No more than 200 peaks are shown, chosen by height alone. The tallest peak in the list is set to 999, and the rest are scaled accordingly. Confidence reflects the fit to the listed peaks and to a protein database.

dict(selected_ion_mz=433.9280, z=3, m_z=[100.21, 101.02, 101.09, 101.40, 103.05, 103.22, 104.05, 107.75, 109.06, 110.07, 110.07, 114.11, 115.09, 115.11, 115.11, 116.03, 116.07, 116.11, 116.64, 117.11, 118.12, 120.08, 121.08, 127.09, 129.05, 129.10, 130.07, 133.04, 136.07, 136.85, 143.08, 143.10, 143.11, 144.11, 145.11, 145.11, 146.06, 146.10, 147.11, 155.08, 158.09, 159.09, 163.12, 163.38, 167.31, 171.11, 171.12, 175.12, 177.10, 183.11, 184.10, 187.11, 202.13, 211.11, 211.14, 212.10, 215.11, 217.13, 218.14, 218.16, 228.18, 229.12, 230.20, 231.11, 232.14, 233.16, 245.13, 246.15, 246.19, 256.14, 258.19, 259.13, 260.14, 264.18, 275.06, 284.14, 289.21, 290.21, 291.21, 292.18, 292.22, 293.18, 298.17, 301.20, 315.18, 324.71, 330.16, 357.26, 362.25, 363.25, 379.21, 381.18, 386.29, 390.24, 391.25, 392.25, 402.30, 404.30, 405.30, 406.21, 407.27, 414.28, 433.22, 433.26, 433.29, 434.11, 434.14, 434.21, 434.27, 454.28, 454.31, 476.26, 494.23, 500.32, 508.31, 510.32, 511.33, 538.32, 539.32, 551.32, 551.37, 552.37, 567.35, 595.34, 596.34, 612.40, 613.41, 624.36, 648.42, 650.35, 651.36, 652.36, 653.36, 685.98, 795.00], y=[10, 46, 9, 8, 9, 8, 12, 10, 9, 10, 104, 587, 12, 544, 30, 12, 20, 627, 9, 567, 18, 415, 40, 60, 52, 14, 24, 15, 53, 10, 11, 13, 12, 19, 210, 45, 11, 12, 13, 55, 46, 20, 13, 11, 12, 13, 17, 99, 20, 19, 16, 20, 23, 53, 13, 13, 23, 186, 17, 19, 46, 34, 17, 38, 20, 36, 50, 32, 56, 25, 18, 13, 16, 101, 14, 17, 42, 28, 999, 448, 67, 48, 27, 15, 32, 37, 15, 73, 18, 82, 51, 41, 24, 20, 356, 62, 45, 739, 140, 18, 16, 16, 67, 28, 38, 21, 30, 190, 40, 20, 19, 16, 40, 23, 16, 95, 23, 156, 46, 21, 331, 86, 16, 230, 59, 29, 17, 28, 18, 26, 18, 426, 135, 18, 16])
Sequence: (itraq4)-FVFGGPFLK(itraq4)
Confidence: 99%
Modifications: an iTRAQ 4-plex tag on the N-terminus and an iTRAQ 4-plex tag on K9
Molecular formula: C61[13C]6H98N12[15N]2O12
Mass error: -0.7 ppm
Intensity explained: 76%
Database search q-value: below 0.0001
From protein: Carboxylesterase 5A (Ces5a, Q6AW46)
Protein's organism: Mus musculus
Measured neutral mass: 1298.762 Da
Order not fixed by the main ion series: none
Interpreted peaks:
291.21 y1
404.30 y2
551.37 y3
648.42 y4
324.71 y4²⁺
292.18 b1
391.25 b2
538.32 b3
595.34 b4
652.36 b5
386.29 y2-H2O
264.18 a1
363.25 a2
510.32 a3
624.36 a5
127.09 internal GP-CO
155.08 internal GP
212.10 internal GGP
217.13 internal PF-CO
245.13 internal PF
120.08 imm F
145.11 whole tag
114.11 reporter
115.11 reporter
115.11 reporter
116.11 reporter
117.11 reporter
118.12 reporter 13C
121.08 imm F 13C
218.14 internal PF-CO 13C
292.22 y1 13C
293.18 b1 13C
392.25 b2 13C
405.30 y2 13C
511.33 a3 13C
539.32 b3 13C
552.37 y3 13C
596.34 b4 13C
653.36 b5 13C

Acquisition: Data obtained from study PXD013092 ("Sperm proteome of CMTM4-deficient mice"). Species: Mus musculus. Recorded for this sample: material: sperm; itraq mix: Cmtm4 knockout and wild type. Enzyme used for proteolysis: trypsin. Instrument for these spectra: Q Exactive.